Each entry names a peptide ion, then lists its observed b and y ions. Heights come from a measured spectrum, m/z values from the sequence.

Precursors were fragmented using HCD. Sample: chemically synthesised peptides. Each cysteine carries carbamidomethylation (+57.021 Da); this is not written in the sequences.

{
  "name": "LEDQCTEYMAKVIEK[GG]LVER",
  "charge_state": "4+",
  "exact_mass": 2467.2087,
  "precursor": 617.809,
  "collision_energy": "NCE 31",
  "peak_mz": [1099.647,1039.404,1000.579,992.006,911.990,887.495,876.340,861.466,796.945,758.452,747.298,734.826,715.413,661.673,649.893,646.250,614.375,550.327,516.314,486.219,477.278,403.230,379.730,358.161,304.162,243.134,175.119],
  "I": [120,80,190,360,370,200,140,380,999,120,70,110,539,80,509,70,170,60,290,50,40,380,40,100,180,310,110],
  "ion": ["y8","b8","y7","y15^2+","y14^2+","y6","b7","y13^2+","y12^2+","y5","b6","b12^2+","y11^2+","y15^3+","y10^2+","b5","y9^2+","y8^2+","y4","b4","y11^3+","y3","y5^2+","b3","y2","b2","y1"]
}

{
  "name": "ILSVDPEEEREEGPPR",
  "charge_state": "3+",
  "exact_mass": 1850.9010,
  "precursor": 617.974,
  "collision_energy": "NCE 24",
  "peak_mz": [869.916,813.374,769.858,720.323,662.810,528.303,314.207,227.175],
  "I": [130,999,90,130,230,10,20,130],
  "ion": ["y15^2+","y14^2+","y13^2+","y12^2+","y11^2+","b5","b3","b2"]
}

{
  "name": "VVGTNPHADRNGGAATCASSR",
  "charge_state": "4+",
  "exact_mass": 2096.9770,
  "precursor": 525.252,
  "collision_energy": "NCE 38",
  "peak_mz": [1051.458,950.427,937.416,921.917,880.394,871.393,823.373,814.371,765.845,752.336,697.315,681.298,666.977,661.797,633.954,614.947,604.283,581.264,580.251,543.250,510.899,420.220,403.191,349.183,341.153,290.629,262.151,199.144,175.119],
  "I": [30,30,40,20,30,110,50,999,410,90,719,130,20,160,50,10,230,40,150,240,370,130,30,70,30,30,20,80,100],
  "ion": ["y11","y19^2+","y10","y18^2+","y9","y17^2+","y8","y16^2+","y15^2+","y7","y14^2+","y6","y20^3+","y13^2+","y19^3+","y18^3+","y12^2+","y17^3+","y5","y16^3+","y15^3+","y4","y12^3+","y3","y6^2+","y5^2+","y2","b2","y1"]
}

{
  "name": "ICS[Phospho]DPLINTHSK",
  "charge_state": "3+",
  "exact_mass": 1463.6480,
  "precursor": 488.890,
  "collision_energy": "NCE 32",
  "peak_mz": [909.515,812.462,766.284,699.378,653.200,586.294,556.147,472.251,455.261,371.204,350.193,274.122,234.145,147.113],
  "I": [270,180,160,979,280,999,450,250,370,290,80,200,240,440],
  "ion": ["y8","y7","b6","y6","b5","y5","b4","y4","y8^2+","y3","y6^2+","b2","y2","y1"]
}

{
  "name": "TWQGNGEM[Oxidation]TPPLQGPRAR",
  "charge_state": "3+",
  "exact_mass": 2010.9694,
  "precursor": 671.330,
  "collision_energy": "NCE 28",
  "peak_mz": [955.968,862.928,798.899,770.388,713.367,684.856,620.335,546.817,496.293,473.214,447.767,416.193,342.699,288.134,278.669,175.119],
  "I": [20,999,909,140,210,50,120,80,240,20,30,50,20,420,20,30],
  "ion": ["y17^2+","y16^2+","y15^2+","y14^2+","y13^2+","y12^2+","y11^2+","y10^2+","y9^2+","b4","y8^2+","b3","y6^2+","b2","y5^2+","y1"]
}